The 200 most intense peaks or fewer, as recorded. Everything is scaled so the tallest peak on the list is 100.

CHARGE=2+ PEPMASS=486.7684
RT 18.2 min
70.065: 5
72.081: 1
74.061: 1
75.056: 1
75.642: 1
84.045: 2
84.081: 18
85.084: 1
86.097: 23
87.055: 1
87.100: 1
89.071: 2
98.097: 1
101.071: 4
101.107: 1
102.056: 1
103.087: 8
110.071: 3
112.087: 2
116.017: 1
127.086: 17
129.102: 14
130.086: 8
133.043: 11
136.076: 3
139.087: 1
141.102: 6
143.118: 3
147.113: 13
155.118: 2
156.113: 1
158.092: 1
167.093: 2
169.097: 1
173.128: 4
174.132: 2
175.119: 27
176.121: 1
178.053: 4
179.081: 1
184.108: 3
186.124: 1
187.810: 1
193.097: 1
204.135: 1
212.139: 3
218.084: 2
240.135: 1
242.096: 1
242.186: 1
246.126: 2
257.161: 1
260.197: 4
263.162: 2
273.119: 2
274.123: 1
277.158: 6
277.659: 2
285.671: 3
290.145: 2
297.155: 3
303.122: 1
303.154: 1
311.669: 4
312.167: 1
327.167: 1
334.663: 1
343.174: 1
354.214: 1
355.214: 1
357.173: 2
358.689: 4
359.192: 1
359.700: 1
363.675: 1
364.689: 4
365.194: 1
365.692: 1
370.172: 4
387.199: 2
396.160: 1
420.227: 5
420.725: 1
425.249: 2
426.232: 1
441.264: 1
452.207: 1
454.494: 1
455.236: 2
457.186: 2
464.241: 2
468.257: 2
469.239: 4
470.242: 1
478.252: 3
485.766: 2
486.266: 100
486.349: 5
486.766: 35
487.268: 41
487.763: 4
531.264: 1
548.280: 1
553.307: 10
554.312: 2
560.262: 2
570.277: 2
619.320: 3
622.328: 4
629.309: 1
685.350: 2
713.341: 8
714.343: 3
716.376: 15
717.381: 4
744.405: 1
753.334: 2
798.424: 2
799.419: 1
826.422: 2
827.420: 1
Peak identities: P immonium = 70.07 | Q-NH3 immonium = 84.05 | K-NH3 immonium = 84.08 | K-NH3 immonium isotope = 85.08 | L/I immonium = 86.10 | L/I immonium isotope = 87.10 | Q immonium = 101.07 | K immonium = 101.11 | y1-H2O+ = 129.10 | y1-NH3+ = 130.09 | C(cam) immonium = 133.04 | y1+ = 147.11 | b1+ = 186.12 | b2-NH3+ = 240.14 | y2-H2O+ = 242.19 | b2+ = 257.16 | y2+ = 260.20 | b3+ = 354.21 | b6++ = 357.17 | y6++ = 358.69 | y6++ isotope = 359.19 | int PC(+57.02)AQ = 457.19 | precursor-NH3++ = 478.25 | precursor++ = 486.77 | precursor++ isotope = 487.27 | y5+ = 619.32 | b6+ = 713.34 | b6+ isotope = 714.34 | y6+ = 716.38 | y6+ isotope = 717.38 | a7+ = 798.42 | b7+ = 826.42 | b7+ isotope = 827.42
Ranked matches: {"(+57.02)-KAPC(+57.02)AQIK": "55%", "K(+57.02)APC(+57.02)AQIK": "30%"}
Same sequence; the site is what is uncertain.

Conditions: The protein sample was treated with trypsin for digestion. Tandem mass spectra were obtained on Q Exactive by means of HCD fragmentation.